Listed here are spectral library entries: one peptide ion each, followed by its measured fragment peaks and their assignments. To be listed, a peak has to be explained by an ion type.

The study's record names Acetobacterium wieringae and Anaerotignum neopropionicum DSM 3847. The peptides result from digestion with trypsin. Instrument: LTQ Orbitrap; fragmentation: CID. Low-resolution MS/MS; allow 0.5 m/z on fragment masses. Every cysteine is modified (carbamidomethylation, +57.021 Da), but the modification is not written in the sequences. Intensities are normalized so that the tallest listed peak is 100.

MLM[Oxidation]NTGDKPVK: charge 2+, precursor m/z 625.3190
245.1 13 b2+
343.3 12 y3+
392.2 11 b3+
471.5 100 y4+
472.6 36 y4+ M+1
503.4 32 y9++
559.9 53 y10++
586.5 18 y5+
616.3 53 parent-H2O++
643.4 23 y6+
726.5 11 y7-H2O+
744.3 30 y7+
858.4 47 y8+
Confidence: very high